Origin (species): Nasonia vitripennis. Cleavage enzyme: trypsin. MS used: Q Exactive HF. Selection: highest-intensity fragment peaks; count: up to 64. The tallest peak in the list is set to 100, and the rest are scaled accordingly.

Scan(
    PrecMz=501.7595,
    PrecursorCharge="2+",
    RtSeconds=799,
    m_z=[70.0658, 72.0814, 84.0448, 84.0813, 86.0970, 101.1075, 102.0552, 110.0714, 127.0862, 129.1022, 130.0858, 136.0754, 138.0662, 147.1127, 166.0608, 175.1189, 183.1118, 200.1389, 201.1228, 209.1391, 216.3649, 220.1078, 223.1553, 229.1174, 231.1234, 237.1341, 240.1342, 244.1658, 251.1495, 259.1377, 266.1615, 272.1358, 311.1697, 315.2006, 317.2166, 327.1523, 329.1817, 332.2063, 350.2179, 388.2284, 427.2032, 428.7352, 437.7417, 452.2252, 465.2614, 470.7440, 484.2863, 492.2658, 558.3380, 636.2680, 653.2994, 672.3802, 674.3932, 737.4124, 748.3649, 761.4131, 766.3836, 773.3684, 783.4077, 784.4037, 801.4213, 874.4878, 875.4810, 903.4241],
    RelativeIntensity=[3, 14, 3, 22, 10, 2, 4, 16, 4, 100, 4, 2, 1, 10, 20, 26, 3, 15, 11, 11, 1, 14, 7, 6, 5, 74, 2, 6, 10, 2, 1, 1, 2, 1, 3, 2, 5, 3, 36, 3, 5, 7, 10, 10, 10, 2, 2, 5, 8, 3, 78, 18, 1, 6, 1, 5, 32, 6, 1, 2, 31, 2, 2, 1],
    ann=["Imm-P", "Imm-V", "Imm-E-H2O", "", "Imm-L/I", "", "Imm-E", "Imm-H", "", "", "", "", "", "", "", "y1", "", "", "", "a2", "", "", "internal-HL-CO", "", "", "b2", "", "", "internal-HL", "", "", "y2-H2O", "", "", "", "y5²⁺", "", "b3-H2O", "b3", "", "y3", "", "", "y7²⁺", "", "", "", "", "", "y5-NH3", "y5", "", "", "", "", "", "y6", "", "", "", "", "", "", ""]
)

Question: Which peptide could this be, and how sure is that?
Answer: VHLPEHDR
Confidence: 98%
Next best: none found
Probably co-isolated: AKENGLNVR/2 at m/z 500.78, with 200.1389 [b2], 329.1817 [b3], 388.2284 [y3], 558.3380 [y5], 672.3802 [y6], 801.4213 [y7]